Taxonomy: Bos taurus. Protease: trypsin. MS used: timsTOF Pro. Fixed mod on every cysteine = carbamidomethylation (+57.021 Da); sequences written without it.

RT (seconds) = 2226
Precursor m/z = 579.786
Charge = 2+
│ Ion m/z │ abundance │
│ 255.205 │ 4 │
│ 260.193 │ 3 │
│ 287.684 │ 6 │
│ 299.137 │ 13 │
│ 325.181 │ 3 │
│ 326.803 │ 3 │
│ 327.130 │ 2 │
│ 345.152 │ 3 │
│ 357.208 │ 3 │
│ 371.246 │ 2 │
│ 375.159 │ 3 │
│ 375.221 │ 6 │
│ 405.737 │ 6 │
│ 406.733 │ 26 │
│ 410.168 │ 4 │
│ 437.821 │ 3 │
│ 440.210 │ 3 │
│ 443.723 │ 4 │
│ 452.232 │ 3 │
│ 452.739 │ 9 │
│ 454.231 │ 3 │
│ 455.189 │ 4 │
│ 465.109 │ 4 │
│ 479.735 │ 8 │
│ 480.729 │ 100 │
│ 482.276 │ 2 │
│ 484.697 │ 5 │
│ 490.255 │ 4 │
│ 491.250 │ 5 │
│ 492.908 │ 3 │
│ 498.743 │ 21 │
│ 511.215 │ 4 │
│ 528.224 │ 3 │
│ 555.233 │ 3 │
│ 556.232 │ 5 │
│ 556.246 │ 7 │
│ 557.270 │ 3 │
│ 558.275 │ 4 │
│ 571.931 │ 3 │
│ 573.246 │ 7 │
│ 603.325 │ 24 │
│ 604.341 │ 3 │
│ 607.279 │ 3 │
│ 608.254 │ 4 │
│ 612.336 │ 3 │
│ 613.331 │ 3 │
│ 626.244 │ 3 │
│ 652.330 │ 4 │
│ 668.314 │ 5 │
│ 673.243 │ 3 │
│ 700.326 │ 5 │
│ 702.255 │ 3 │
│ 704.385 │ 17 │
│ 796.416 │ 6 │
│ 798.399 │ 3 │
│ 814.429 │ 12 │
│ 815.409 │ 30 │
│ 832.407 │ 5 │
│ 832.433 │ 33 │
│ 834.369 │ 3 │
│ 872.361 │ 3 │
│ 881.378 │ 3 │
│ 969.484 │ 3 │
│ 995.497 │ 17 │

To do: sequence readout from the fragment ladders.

From precursor m/z 579.786 and charge 2+, the neutral mass comes to 1157.557 Da.

The y ladder begins at 19.018 (water plus a proton) and is read from the C-terminus:
y2 260.193: +241.175 = a gap that fits K + L/I (order open)
y3 375.221: +115.028 = D
y4 490.255: +115.034 = D
y5 603.325: +113.070 = L/I
y6 704.385: +101.060 = T
y7 832.433: +128.048 = Q
y8 995.497: +163.064 = Y
Subtracting the last y ion from MH+: 163.07 = Y

b ions, from the N-terminus, starting at a proton (1.007):
b2 327.130: +326.123 = a mass that would fit Y + Y
b3 455.189: +128.059 = Q
b4 556.246: +101.057 = T

Result: YYQTLDD(241.175 Da), incomplete where a mass is shown. Leu and Ile weigh the same, so both are written L.

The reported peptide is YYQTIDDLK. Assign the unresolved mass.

LK accounts for the 241.175 gap (calc. 241.179).
Its calculated mass is 1157.560 Da, and the precursor gives 1157.557.

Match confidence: 99%
What each peak is: 832.43 [y7], 815.41 [y7-NH3], 603.33 [y5], 704.39 [y6], 995.50 [y8], 299.14 [a2], 814.43 [y7-H2O], 556.25 [b4], 375.22 [y3], 490.26 [y4], 455.19 [b3], 260.19 [y2], 881.38 [b7-H2O], 357.21 [y3-H2O], 327.13 [b2]